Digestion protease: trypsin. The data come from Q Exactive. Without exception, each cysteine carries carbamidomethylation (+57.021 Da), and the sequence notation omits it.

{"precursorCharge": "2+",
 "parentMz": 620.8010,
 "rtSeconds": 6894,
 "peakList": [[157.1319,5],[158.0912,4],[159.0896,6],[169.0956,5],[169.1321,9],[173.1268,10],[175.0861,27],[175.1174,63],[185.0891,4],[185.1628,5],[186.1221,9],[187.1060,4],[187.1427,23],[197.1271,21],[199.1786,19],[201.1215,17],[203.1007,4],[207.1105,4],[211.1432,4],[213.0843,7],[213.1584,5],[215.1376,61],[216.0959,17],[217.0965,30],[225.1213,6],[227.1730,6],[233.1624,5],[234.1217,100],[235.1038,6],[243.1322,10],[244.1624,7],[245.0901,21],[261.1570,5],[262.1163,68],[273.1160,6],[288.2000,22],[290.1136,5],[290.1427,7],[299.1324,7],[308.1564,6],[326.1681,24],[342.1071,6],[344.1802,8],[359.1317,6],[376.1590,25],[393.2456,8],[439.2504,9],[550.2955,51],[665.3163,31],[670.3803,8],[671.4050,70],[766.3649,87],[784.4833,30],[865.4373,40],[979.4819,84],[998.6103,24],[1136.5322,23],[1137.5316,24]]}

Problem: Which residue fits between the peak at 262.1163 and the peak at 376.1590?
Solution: The distance between the peaks is 114.0427, which fits the residue mass of asparagine (N), 114.0429.

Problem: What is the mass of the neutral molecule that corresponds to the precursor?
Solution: The m/z less the proton mass (1.00728), all multiplied by 2, is 1239.587 Da.

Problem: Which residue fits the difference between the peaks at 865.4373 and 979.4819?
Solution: Spacing 114.0446 -> asparagine (N), residue mass 114.0429.

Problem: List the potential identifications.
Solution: {"NFNVTDFIDR": 0.99}

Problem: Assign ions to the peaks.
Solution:
175.1174,y1
290.1427,y2
550.2955,y4
665.3163,y5
766.3649,y6
865.4373,y7
979.4819,y8
262.1163,b2
376.1590,b3
158.0912,y1-NH3
273.1160,y2-NH3
245.0901,b2-NH3
359.1317,b3-NH3
234.1217,a2
173.1268,internal VT-CO
201.1215,internal VT
233.1624,internal FI-CO
261.1570,internal FI

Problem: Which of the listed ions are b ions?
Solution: b2 and b3.

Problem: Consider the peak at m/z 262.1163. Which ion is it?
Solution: The ion b2 accounts for m/z 262.1163: the first 2 residues (NF), charge 1+.

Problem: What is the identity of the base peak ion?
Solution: m/z: 234.1217 | Ion: a2 | Description: the first 2 residues (NF), charge 1+, minus CO